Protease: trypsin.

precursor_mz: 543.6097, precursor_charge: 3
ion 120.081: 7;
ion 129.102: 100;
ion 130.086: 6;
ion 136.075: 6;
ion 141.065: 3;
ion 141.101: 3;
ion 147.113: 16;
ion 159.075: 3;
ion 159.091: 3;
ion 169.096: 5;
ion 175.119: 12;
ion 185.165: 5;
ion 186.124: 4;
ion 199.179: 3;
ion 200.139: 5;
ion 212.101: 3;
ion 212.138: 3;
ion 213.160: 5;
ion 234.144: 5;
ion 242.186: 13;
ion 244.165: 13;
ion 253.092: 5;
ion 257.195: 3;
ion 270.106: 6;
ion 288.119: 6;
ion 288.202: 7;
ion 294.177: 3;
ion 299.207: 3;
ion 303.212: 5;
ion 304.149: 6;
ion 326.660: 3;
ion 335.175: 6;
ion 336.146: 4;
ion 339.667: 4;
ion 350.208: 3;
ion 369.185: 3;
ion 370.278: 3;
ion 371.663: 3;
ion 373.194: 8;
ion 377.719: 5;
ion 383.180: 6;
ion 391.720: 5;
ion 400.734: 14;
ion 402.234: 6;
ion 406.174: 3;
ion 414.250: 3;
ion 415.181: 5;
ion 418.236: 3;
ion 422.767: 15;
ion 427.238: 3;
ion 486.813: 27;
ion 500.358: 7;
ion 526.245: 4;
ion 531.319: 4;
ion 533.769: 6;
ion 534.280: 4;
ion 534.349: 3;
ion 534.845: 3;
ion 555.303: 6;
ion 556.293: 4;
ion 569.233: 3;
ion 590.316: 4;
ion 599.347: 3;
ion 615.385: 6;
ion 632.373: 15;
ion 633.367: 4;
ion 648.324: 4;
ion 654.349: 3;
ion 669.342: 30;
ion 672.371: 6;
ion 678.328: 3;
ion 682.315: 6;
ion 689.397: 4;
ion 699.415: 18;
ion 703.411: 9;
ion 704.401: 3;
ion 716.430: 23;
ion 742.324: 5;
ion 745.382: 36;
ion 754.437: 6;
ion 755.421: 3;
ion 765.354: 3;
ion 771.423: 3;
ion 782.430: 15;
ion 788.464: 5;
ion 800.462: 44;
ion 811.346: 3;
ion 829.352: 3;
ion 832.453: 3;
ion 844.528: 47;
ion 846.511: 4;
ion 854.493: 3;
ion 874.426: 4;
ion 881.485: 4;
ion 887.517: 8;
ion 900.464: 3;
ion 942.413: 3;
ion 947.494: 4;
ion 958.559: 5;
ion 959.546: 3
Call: M[+15.9949]KTFM[+15.9949]ASPATIDRK - 99%
Mods: oxidation on M1 and oxidation on M5 | Calculated mass: 1627.8062 Da | Mass error: +0.7 ppm | Intensity explained: 32% | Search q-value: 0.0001
Fragment matches:
mz,ion
120.081,imm. F
129.102,y1-H2O
130.086,y1-NH3
147.113,y1
212.138,b2-CH4SO
303.212,y2
336.146,b5(2+)
371.663,b6(2+)
400.734,y7(2+)
406.174,b7-H2O(2+)
415.181,b7(2+)
418.236,y3
531.319,y4
632.373,y5
678.328,b6-CH4SO
703.411,y6
742.324,b6
765.354,b7-CH4SO
800.462,y7
811.346,b7-H2O
829.352,b7